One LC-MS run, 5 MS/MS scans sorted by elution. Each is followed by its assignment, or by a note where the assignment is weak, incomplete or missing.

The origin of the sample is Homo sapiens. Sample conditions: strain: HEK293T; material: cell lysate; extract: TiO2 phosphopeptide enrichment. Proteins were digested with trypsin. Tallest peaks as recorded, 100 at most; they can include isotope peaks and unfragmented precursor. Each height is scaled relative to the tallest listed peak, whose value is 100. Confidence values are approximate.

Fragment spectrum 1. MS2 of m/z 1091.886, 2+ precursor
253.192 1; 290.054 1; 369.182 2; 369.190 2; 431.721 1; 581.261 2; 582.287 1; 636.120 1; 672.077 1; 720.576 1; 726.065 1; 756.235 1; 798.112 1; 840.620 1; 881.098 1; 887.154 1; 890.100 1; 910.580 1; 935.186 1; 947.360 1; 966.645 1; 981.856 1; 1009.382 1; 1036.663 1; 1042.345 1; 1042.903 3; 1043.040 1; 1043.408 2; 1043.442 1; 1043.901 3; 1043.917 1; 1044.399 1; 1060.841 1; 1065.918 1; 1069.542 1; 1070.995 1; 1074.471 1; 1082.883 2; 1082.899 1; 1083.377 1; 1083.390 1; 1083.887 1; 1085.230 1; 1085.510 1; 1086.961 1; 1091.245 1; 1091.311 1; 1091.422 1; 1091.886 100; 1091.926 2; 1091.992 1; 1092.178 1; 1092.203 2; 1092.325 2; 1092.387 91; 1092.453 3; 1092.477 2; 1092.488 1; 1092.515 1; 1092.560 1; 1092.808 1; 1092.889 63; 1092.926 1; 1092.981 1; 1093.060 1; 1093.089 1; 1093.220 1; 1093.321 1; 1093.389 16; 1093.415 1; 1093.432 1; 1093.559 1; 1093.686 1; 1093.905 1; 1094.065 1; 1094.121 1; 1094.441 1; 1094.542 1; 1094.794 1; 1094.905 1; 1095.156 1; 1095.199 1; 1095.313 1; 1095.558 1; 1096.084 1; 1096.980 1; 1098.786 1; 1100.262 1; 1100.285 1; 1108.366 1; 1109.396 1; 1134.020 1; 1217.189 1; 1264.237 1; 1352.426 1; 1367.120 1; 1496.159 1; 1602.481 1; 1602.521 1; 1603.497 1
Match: RPDPDS[+79.9663]DEDEDY[+79.9663]ERER
Assignment confidence: very likely
Not ruled out: none found
Peaks accounted for:
m/z 1091.886: prec 2+
m/z 1042.903: prec-H3PO4 2+
m/z 581.261: b5
m/z 369.190: b3
m/z 1043.408: prec-H3PO4 2+ isotope
m/z 1082.883: prec-H2O 2+
m/z 1083.377: prec-H2O 2+ isotope
m/z 1083.390: prec-H2O 2+ isotope
m/z 1043.917: prec-H3PO4 2+ 2nd isotope
m/z 1602.481: y11
m/z 1603.497: y11 isotope
m/z 1083.887: prec-H2O 2+ 2nd isotope
m/z 947.360: y6
m/z 1009.382: b9-H3PO4

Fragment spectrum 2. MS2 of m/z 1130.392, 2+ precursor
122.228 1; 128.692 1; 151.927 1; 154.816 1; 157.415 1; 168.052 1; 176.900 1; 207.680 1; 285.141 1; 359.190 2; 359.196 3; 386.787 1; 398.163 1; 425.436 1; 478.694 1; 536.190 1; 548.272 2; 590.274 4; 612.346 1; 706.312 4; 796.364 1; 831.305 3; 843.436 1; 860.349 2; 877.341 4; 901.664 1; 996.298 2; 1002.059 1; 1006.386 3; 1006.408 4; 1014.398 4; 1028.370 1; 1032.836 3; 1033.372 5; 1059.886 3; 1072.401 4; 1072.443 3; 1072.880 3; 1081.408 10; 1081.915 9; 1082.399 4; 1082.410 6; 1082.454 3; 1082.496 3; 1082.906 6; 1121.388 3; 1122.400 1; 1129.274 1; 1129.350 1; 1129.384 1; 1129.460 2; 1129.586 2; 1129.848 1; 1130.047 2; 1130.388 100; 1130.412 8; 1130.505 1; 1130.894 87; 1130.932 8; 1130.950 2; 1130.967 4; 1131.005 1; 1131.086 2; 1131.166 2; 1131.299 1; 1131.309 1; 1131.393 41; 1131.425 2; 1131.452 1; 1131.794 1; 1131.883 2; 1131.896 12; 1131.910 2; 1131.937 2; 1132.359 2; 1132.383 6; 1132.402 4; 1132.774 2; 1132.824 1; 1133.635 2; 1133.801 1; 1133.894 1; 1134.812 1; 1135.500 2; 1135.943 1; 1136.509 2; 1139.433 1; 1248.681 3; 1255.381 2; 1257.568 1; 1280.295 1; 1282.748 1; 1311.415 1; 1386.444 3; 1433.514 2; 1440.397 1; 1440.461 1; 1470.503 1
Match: TGVTS[+79.9663]TSDS[+79.9663]EEEGDDQEGEK
Assignment confidence: long shot
Not ruled out: TGVTS[+79.9663]TS[+79.9663]DSEEEGDDQEGEK [long shot]; TGVTSTS[+79.9663]DS[+79.9663]EEEGDDQEGEK [long shot]; TGVTST[+79.9663]SDS[+79.9663]EEEGDDQEGEK [long shot]
Peaks accounted for for the leading candidate:
m/z 1130.388: prec 2+
m/z 1130.894: prec 2+ isotope
m/z 1081.408: prec-H3PO4 2+
m/z 1081.915: prec-H3PO4 2+ isotope
m/z 1082.410: prec-H3PO4 2+ 2nd isotope
m/z 1082.906: prec-H3PO4 2+ 3rd isotope
m/z 877.341: y8
m/z 590.274: y5
m/z 1121.388: prec-H2O 2+
m/z 1006.386: y9
m/z 996.298: b9
m/z 359.190: b4
m/z 1440.461: b13

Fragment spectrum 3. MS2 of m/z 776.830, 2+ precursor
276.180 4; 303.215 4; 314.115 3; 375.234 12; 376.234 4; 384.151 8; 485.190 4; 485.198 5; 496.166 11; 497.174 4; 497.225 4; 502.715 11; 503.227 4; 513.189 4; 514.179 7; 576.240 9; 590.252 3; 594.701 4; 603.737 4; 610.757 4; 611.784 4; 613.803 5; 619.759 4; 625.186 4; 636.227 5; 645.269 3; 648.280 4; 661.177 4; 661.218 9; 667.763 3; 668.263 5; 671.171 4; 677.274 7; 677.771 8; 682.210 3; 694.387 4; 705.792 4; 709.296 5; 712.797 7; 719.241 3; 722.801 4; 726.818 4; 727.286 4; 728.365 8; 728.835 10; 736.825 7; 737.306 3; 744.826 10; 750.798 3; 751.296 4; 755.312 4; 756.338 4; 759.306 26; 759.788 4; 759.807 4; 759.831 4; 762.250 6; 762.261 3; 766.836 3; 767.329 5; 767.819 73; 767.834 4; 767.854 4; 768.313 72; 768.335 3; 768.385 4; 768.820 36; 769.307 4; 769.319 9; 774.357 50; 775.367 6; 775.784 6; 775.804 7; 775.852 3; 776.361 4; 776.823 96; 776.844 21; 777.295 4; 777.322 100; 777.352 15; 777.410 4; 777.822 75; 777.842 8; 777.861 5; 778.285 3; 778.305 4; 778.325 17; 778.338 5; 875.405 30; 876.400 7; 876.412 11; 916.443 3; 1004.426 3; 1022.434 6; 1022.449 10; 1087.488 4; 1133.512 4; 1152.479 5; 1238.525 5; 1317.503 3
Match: QADSEM[+15.9949]TGY[+79.9663]VVTR
Assignment confidence: very likely
Not ruled out: none found
Peaks accounted for:
m/z 777.322: prec 2+ isotope
m/z 776.823: prec 2+
m/z 777.822: prec 2+ 2nd isotope
m/z 767.819: prec-H2O 2+
m/z 774.357: y6
m/z 875.405: y7
m/z 375.234: y3
m/z 502.715: y8-H2O 2+
m/z 876.412: y7 isotope
m/z 744.826: prec-CH4SO 2+
m/z 576.240: y9 2+
m/z 661.218: b6-NH3
m/z 677.771: y11 2+ isotope
m/z 384.151: b4-H2O
m/z 677.274: y11 2+
m/z 712.797: y12 2+
m/z 876.400: y7 isotope
m/z 514.179: b5-NH3
m/z 775.367: y6 isotope
m/z 1022.434: y8
m/z 1238.525: y10
m/z 668.263: y11-H2O 2+
m/z 619.759: y10 2+
m/z 376.234: y3 isotope
m/z 610.757: y10-H2O 2+
m/z 756.338: y6-H2O
m/z 513.189: b5-H2O
m/z 1087.488: y9-CH4SO
m/z 762.261: b7-NH3
m/z 1004.426: y8-H2O

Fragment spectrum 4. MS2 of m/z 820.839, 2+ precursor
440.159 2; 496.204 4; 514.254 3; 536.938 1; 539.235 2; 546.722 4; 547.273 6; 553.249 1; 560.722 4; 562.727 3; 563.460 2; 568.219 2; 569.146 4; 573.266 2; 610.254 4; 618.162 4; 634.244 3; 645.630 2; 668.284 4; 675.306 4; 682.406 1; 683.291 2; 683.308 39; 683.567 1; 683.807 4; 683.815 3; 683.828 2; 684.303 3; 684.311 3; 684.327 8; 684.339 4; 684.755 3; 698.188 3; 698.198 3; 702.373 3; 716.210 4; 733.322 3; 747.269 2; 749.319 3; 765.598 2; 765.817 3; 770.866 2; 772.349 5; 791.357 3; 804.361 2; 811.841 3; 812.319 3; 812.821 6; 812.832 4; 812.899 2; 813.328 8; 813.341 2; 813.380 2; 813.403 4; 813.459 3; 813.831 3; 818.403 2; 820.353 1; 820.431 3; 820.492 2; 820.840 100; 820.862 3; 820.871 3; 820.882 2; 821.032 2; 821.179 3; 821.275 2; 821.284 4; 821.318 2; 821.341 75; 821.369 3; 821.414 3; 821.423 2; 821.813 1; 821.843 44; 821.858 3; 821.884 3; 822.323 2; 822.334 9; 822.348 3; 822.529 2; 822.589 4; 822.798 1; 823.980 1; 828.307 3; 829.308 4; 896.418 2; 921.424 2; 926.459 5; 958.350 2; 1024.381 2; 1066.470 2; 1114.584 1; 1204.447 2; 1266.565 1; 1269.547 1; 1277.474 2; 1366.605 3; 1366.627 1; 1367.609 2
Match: C[+57.0215]DPY[+79.9663]VLEHGDEVK
Assignment confidence: very likely
Not ruled out: none found
Peaks accounted for:
m/z 820.840: prec 2+
m/z 683.308: y11 2+
m/z 813.328: prec-NH3 2+ 2nd isotope
m/z 684.327: y6
m/z 812.821: prec-NH3 2+ isotope
m/z 547.273: y5
m/z 926.459: y8
m/z 683.807: y11 2+ isotope
m/z 812.319: prec-NH3 2+
m/z 811.841: prec-H2O 2+
m/z 684.303: y11 2+ 2nd isotope
m/z 683.815: y11 2+ isotope
m/z 684.311: y11 2+ 2nd isotope
m/z 828.307: b6
m/z 813.380: y7
m/z 440.159: PY[+79.9663]V internal

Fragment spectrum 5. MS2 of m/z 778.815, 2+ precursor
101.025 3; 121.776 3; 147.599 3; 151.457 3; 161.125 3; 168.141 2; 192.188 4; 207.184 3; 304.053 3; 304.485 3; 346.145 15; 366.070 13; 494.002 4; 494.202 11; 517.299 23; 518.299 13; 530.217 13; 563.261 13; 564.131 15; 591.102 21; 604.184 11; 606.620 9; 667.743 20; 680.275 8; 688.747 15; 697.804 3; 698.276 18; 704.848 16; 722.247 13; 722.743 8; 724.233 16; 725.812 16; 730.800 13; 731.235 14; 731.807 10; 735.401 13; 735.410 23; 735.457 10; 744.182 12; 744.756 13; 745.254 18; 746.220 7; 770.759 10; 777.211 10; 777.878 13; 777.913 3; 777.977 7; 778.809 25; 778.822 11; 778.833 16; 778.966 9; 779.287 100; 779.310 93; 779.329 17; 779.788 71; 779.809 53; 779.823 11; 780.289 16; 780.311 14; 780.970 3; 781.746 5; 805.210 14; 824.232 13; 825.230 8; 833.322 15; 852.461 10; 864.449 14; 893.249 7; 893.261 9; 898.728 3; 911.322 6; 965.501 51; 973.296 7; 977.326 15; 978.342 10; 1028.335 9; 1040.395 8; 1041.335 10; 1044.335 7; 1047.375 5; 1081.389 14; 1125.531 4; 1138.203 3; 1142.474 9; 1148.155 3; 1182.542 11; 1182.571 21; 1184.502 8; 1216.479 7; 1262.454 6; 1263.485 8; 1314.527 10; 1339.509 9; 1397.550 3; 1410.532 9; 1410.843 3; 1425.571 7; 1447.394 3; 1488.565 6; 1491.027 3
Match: MY[+79.9663]GC[+57.0215]TEAFLADAK
Assignment confidence: near certain
Not ruled out: none found
Peaks accounted for:
m/z 965.501: y9
m/z 778.809: prec 2+
m/z 517.299: y5
m/z 864.449: y8
m/z 735.401: y7
m/z 563.261: y10 2+
m/z 518.299: y5 isotope
m/z 1182.542: y11
m/z 893.261: b7
m/z 1410.532: b12
m/z 1425.571: y12
m/z 1125.531: y10